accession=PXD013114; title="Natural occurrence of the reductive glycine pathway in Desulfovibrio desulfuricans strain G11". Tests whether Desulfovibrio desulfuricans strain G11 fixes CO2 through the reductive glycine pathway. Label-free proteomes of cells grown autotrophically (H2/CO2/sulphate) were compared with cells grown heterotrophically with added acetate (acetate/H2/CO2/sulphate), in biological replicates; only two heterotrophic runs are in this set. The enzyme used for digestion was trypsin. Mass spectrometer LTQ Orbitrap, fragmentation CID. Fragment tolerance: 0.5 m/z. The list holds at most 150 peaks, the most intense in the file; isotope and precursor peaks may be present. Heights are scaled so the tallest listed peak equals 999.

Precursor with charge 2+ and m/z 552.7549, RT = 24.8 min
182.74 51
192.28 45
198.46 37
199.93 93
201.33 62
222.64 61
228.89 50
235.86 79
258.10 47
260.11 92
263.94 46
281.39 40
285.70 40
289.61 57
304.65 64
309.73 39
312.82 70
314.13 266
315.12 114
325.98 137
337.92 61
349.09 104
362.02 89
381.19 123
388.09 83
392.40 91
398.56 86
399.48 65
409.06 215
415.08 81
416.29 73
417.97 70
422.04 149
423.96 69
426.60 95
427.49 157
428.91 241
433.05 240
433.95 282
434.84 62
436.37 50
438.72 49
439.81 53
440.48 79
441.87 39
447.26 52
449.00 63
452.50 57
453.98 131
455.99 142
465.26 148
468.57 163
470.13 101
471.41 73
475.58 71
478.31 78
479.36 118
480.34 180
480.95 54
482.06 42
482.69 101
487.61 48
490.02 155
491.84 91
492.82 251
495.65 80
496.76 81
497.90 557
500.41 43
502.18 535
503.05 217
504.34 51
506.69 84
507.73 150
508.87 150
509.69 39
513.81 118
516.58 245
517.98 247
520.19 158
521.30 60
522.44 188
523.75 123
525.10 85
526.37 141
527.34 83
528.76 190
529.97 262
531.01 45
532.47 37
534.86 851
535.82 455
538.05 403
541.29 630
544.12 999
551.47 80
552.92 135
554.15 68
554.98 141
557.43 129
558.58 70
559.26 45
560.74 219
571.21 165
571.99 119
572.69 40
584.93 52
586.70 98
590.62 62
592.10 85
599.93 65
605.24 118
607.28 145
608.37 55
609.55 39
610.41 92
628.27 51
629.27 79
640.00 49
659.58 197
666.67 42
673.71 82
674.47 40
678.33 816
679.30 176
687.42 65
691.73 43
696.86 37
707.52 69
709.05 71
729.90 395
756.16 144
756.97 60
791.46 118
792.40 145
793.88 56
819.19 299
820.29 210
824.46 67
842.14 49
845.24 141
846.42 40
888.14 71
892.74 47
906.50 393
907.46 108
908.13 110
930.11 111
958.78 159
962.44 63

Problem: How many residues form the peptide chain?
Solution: Its length is 9 residues.

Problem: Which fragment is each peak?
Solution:
  349.09 y2
  478.31 y3
  607.28 y4
  678.33 y5
  791.46 y6
  906.50 y7
  502.18 y8++
  314.13 b3
  480.34 b5-H2O
  544.12 precursor-H2O++
  608.37 y4 iso1
  679.30 y5 iso1
  907.46 y7 iso1

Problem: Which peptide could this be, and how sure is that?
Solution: TPDLAEEC[Propionamide]R, probability 99%